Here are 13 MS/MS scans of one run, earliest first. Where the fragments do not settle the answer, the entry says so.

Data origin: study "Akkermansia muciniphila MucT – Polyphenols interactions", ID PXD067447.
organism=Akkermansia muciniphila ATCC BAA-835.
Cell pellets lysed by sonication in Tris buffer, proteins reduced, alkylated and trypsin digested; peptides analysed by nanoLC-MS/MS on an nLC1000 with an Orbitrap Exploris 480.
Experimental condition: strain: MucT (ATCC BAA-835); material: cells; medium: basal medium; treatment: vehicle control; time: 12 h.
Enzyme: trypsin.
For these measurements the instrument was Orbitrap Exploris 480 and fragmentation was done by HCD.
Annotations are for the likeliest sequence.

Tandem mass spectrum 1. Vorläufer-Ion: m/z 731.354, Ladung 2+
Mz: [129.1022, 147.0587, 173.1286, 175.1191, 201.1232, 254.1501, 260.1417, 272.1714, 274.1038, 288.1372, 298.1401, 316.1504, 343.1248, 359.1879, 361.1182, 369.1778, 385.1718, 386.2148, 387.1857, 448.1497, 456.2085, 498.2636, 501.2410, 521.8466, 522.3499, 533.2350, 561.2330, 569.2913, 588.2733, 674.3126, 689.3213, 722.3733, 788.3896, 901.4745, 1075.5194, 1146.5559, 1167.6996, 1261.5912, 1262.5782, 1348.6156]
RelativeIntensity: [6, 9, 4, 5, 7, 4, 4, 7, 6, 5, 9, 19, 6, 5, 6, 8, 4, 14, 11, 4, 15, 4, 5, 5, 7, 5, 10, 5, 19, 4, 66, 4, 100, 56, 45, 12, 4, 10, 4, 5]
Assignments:
173.13: a(2)
175.12: y(1)
201.12: b(2)
260.14: C[+71.0371]I-CO internal
272.17: y(2)
274.10: SDA internal
288.14: C[+71.0371]I internal
298.14: b(3)-H2O
316.15: b(3)
361.12: DAC[+71.0371] internal
369.18: b(4)-H2O
386.21: y(3)
387.19: b(4)
448.15: SDAC[+71.0371] internal
501.24: y(4)
533.24: a(5)
561.23: b(5)
588.27: y(5)
674.31: b(6)
689.32: y(6)
788.39: y(7)
901.47: y(8)
1075.52: y(9)
1146.56: y(10)
1261.59: y(11)
1348.62: y(12)
Top candidate: LSDAC[+71.0371]IVTSDNPR
Confidence in the match: fairly confident, 90%
Competing matches: none

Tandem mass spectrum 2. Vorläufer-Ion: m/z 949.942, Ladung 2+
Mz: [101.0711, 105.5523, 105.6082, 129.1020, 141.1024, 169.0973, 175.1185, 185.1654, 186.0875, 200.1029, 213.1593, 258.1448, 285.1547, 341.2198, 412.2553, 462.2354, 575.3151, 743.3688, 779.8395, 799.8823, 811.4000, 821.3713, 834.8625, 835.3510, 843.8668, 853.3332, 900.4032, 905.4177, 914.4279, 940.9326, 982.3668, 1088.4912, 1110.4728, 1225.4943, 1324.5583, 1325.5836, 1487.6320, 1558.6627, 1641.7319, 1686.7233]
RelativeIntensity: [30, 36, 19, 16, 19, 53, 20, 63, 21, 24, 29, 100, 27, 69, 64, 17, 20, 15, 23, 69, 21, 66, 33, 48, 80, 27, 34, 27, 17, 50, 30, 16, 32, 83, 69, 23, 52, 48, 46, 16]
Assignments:
101.07: imm(Q)
141.10: PA-CO internal
169.10: PA internal
185.17: a(2)
200.10: QA internal
213.16: b(2)
258.14: y(3)
341.22: b(3)
412.26: b(4)
462.24: QAYV internal
575.32: b(5)
779.84: y(15)^2
821.37: b(15)^2
834.86: y(16)-H2O^2
835.35: y(16)-NH3^2
843.87: y(16)^2
853.33: y(9)
900.40: y(17)^2
905.42: b(17)^2
940.93: p-H2O^2
982.37: y(10)
1110.47: y(11)
1225.49: y(12)
1324.56: y(13)
1487.63: y(14)
1558.66: y(15)
1641.73: b(15)
1686.72: y(16)
Top candidate: VIQAYVDKENGGSEEPAA with a sodium ion in place of a proton (+21.982 Da) (unlocalised)
Confidence in the match: fairly confident, 90%
Competing matches: none

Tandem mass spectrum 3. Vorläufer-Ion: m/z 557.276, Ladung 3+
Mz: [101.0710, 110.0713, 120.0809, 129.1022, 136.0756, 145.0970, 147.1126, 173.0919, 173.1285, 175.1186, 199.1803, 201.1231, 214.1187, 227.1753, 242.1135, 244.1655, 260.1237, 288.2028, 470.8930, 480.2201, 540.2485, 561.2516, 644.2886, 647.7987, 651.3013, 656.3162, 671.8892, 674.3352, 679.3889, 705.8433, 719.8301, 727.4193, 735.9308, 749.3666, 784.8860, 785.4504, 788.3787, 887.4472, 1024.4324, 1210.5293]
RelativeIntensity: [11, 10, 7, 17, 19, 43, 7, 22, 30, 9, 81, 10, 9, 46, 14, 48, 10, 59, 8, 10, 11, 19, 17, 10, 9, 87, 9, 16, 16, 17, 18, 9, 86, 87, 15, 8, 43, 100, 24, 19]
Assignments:
120.08: imm(F)
136.08: imm(Y)
145.10: a(2)
173.09: b(2)
175.12: y(1)
242.11: b(3)-H2O
260.12: b(3)
288.20: y(2)
647.80: y(10)-NH3^2
656.32: y(10)^2
749.37: y(12)^2
784.89: y(13)^2
Top candidate: TASVPNRGC[+71.0371]YFDLR
Confidence in the match: doubtful, 35%
Competing matches: none

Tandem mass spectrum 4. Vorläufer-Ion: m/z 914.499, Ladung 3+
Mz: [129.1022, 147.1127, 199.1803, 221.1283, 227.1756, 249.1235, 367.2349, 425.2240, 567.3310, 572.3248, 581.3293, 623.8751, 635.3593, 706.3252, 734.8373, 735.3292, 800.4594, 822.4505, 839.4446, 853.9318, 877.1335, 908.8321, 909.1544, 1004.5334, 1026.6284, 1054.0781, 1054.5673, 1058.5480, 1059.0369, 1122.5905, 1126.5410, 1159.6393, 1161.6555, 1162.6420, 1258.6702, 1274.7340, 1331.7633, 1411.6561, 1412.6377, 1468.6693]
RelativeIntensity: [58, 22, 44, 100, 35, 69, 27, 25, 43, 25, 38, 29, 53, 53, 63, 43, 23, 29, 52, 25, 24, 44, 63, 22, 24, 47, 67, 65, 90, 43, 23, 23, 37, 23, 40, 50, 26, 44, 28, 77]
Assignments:
129.10: y(1)-H2O
147.11: y(1)
199.18: a(2)
227.18: b(2)
367.23: b(4)-H2O
425.22: y(3)
635.36: y(5)
908.83: p-NH3^3
1004.53: b(19)^2
1054.08: b(20)^2
1058.55: y(19)^2
1122.59: y(20)^2
Top candidate: LLASLKSEQSN[+0.9840]LAAETGRHVPIFMK
Confidence in the match: tentative, 40%
Competing matches: LLASLKSEQ[+0.9840]SNLAAETGRHVPIFMK (doubtful, 30%)
The site of the modification is ambiguous.

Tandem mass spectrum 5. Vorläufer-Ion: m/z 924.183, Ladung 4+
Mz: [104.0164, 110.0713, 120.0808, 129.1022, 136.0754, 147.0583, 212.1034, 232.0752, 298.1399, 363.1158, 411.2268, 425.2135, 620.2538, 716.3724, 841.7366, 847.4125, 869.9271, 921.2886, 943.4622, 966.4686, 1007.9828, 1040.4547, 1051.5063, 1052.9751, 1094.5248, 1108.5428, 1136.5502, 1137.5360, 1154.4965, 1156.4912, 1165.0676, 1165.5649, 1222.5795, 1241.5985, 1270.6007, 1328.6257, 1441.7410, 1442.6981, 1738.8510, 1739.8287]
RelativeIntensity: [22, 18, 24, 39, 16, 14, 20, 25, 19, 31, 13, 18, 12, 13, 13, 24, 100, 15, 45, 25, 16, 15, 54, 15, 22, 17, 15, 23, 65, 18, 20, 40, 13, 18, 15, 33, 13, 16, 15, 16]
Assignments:
120.08: imm(F)
136.08: imm(Y)
147.06: a(1)
212.10: NP internal
232.08: b(2)
298.14: PAE internal
363.12: b(3)
411.23: PAEL internal
425.21: y(3)
620.25: b(6)
716.37: y(5)
847.41: y(22)^3
869.93: y(14)^2
943.46: y(15)^2
966.47: y(7)
1007.98: y(16)^2
1040.45: b(9)
1051.51: y(17)^2
1094.52: y(8)
1136.55: y(19)^2
1154.50: b(10)
1165.07: y(20)^2
1165.56: y(20)^2+i
1241.60: y(9)
1270.60: y(22)^2
1328.63: y(10)
1738.85: y(14)
Top candidate: C[+71.0371]GMSGLKEYNPNGGLSEFPAELSFQSYYKYSR
Confidence in the match: leaning, 75%
Competing matches: none

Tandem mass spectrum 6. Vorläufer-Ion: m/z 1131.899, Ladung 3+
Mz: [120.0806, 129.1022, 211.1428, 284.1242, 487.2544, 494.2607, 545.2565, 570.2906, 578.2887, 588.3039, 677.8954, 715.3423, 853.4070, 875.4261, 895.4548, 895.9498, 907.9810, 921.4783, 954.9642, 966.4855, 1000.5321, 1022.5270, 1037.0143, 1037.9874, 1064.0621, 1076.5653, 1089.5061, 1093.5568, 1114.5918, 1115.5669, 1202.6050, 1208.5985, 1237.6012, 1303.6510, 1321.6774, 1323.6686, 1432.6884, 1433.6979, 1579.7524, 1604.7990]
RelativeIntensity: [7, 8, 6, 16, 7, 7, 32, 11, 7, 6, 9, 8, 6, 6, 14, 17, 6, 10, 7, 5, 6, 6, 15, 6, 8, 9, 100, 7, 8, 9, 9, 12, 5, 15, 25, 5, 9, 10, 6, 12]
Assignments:
120.08: imm(F)
211.14: LP internal
284.12: PGE internal
487.25: EPLF internal
494.26: PGEPL internal
545.26: y(9)^2
578.29: y(5)
588.30: PLFET internal
895.45: y(15)^2
895.95: y(15)^2+i
907.98: b(17)^2
921.48: b(8)
1022.53: b(9)
1037.01: y(18)^2
1089.51: y(9)
1093.56: b(10)
1202.61: y(10)
1208.60: b(11)
1303.65: y(11)
1321.68: b(12)
1323.67: b(24)-NH3^2
1432.69: y(12)
1433.70: y(12)+i
1579.75: y(13)
1604.80: b(15)
Top candidate: AFGEFQKLTADLPGEPLFETIPNFH[+15.9949]NTTSR
Confidence in the match: doubtful, 20%
Competing matches: AFGEFQKLTADLPGEPLFETIP[+15.9949]NFHNTTSR (doubtful, 15%)
The site of the modification is ambiguous.

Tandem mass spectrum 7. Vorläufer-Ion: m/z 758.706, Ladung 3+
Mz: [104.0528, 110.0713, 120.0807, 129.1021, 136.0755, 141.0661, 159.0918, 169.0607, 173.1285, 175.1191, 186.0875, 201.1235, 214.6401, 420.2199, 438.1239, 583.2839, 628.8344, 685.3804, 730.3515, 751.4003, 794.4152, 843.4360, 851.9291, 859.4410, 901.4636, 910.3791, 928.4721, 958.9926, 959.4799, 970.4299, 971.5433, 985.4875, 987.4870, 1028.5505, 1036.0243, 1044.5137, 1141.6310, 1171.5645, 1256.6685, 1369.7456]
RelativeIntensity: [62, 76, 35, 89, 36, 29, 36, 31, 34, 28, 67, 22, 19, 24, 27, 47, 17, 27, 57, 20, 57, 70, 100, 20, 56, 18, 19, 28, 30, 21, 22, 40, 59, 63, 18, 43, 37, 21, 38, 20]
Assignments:
104.05: imm(M)
120.08: imm(F)
136.08: imm(Y)
169.06: b(2)-NH3
175.12: y(1)
186.09: b(2)
420.22: y(4)
583.28: y(5)
628.83: y(11)^2
685.38: y(12)^2
730.35: y(6)
794.42: y(14)^2
843.44: y(7)
851.93: y(15)^2
901.46: y(16)^2
987.49: y(18)^2
1028.55: y(9)
1044.51: y(19)^2
1141.63: y(10)
1256.67: y(11)
1369.75: y(12)
Top candidate: ANNGDVDSMLDLGKLFYTGSR isolated at M+1
Confidence in the match: confident, 98%
Competing matches: none

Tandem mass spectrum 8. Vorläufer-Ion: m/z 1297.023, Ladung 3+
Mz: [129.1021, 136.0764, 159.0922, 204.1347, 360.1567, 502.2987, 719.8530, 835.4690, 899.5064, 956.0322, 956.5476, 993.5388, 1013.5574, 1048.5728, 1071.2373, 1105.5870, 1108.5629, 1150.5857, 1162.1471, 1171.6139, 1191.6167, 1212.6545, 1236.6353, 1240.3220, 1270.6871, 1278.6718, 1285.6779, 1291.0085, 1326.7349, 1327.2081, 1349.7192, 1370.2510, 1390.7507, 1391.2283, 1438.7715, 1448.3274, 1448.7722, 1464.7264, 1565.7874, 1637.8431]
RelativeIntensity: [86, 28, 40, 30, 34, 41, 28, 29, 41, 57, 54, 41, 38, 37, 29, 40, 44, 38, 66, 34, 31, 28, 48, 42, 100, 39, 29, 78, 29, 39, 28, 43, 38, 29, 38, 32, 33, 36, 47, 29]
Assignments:
129.10: y(1)-H2O
136.08: imm(Y)
204.13: y(2)
502.30: y(5)
835.47: y(8)
899.51: b(17)^2
956.03: b(18)^2
993.54: y(10)
1048.57: b(20)^2
1105.59: b(21)^2
1108.56: y(11)
1150.59: b(11)
1162.15: b(22)^2
1212.65: b(23)^2
1236.64: y(12)
1278.67: b(12)
1291.01: p-NH3^3
1326.73: b(25)^2
1349.72: y(13)
1390.75: b(26)^2
1464.73: y(14)
1565.79: y(15)
Top candidate: GITEGVDVELHKVGLHLINANITDIQDASGYINALGK isolated at M+1
Confidence in the match: tentative, 50%
Competing matches: GITEGVDVELHKVGLHLIN[+0.9840]ANITDIQDASGYINALGK (doubtful, 30%); GITEGVDVELHKVGLHLINAN[+0.9840]ITDIQDASGYINALGK (doubtful, 5%)

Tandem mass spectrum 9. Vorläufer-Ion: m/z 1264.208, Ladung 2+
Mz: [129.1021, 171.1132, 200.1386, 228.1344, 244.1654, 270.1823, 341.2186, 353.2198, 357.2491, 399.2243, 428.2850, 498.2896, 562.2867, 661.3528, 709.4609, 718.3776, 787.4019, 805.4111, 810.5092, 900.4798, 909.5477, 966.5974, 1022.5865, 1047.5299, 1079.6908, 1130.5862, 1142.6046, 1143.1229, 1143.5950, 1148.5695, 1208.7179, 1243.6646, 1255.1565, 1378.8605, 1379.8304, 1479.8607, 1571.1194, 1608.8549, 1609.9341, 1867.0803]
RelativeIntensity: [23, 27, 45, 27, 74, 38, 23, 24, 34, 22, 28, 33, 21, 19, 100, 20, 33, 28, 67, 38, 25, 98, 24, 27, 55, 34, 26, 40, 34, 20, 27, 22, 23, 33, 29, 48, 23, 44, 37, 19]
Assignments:
129.10: y(1)-H2O
171.11: b(2)
244.17: y(2)
270.18: b(3)
353.22: PALA internal
357.25: y(3)
399.22: AVLD internal
428.29: y(4)
498.29: b(5)
661.35: b(6)
709.46: y(7)
718.38: b(7)
787.40: b(8)-H2O
805.41: b(8)
810.51: y(8)
900.48: b(9)-H2O
966.60: y(10)
1047.53: b(10)
1079.69: y(11)
1130.59: b(11)-H2O
1148.57: b(11)
1208.72: y(12)
1243.66: b(12)-H2O
1479.86: y(15)
Top candidate: VAVLDYGSLETIGELGVTPALALPK isolated at M+1
Confidence in the match: confident, 99%
Competing matches: none

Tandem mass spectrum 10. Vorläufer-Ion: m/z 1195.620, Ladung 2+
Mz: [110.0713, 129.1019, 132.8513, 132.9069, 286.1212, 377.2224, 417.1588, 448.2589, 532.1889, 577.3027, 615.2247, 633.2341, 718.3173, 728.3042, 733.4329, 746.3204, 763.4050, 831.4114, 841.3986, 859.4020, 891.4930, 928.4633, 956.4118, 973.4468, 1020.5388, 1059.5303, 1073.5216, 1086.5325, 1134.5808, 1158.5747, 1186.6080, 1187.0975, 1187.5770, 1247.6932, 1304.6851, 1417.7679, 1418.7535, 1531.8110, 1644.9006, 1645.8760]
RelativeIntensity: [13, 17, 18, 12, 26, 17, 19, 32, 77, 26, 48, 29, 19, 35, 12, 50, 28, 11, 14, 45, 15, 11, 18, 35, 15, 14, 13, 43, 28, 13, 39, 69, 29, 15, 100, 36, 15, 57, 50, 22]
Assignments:
129.10: y(1)-H2O
286.12: b(3)
377.22: y(3)
417.16: b(4)
448.26: y(4)
532.19: b(5)
577.30: y(5)
615.22: b(6)-H2O
633.23: b(6)
728.30: b(7)-H2O
746.32: b(7)
763.41: y(7)
831.41: a(8)
841.40: b(8)-H2O
859.40: b(8)
891.49: y(8)
956.41: b(9)-NH3
973.45: b(9)
1020.54: y(9)
1086.53: b(10)
1134.58: y(10)
1186.61: p-H2O^2
1187.10: p-NH3^2
1304.69: y(12)
1417.77: y(13)
1531.81: y(14)
1644.90: y(15)
Top candidate: PGMMDTILNLGLNEKSVEAMVK
Confidence in the match: fairly confident, 90%
Competing matches: none

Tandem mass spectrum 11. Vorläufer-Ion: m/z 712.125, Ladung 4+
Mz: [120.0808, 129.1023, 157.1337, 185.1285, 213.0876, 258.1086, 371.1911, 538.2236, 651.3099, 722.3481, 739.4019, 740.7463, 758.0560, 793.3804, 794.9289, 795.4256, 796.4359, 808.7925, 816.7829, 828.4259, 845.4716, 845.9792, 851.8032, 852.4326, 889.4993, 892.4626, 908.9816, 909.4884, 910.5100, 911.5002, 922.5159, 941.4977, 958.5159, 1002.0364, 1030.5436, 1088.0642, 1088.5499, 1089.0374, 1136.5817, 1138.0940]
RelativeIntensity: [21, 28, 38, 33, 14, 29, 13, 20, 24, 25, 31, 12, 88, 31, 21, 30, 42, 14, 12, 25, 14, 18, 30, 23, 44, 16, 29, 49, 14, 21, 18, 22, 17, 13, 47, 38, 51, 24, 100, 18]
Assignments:
120.08: imm(F)
157.13: a(2)
185.13: b(2)
213.09: PD internal
758.06: y(19)^3
794.93: y(12)^2
795.43: y(12)^2+i
852.43: y(13)^2
889.50: y(7)
908.98: y(14)^2
909.49: y(14)^2+i
958.52: y(15)^2
1002.04: y(16)^2
1030.54: y(17)^2
1088.06: y(18)^2
1136.58: y(19)^2
Top candidate: LASSTLPDGSVLDLWERDGFHFLLR isolated at M+1
Confidence in the match: fairly confident, 90%
Competing matches: none

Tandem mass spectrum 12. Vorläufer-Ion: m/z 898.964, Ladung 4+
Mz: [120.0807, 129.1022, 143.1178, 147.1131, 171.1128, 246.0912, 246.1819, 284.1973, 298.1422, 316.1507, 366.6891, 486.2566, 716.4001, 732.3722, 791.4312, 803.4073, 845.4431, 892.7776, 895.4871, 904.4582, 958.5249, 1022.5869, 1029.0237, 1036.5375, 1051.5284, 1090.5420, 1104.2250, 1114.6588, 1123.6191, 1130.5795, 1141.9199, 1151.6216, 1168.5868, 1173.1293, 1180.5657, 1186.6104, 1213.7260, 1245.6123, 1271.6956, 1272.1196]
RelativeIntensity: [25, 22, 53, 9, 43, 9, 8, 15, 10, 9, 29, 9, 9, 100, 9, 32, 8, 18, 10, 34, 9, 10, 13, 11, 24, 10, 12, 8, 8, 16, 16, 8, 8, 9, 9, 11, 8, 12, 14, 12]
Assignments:
120.08: imm(F)
129.10: y(1)-H2O
143.12: a(2)
147.11: y(1)
171.11: b(2)
284.20: b(3)
298.14: LSD-H2O internal
316.15: LSD internal
366.69: y(6)^2
486.26: b(5)
732.37: y(6)
803.41: y(7)
904.46: y(8)
1036.54: y(28)^3
1051.53: y(9)
1180.57: y(10)
Top candidate: AVLSDPISDFLTRLKNASLAGNEEFTAPC[+71.0371]SNIK
Confidence in the match: doubtful, 35%
Competing matches: none

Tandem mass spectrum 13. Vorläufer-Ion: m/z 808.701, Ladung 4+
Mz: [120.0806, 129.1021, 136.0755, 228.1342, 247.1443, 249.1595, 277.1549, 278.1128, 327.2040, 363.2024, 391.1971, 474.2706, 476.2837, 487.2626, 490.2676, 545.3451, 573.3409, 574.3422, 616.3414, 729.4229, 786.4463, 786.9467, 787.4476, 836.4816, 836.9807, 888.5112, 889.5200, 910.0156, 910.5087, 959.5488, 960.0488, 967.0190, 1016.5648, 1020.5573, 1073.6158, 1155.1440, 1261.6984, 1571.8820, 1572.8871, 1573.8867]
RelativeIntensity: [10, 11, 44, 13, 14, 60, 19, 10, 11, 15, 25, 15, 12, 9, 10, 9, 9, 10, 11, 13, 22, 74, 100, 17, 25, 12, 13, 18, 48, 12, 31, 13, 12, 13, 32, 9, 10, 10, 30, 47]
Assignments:
120.08: b(2)-H2O^2
474.27: y(4)
616.34: y(6)
729.42: y(7)
967.02: b(17)^2
1016.56: b(18)^2
Top candidate: KQEVQDGWIGHIIPFALVQQTLLAADLAR isolated at M+1
Confidence in the match: tentative, 60%
Competing matches: none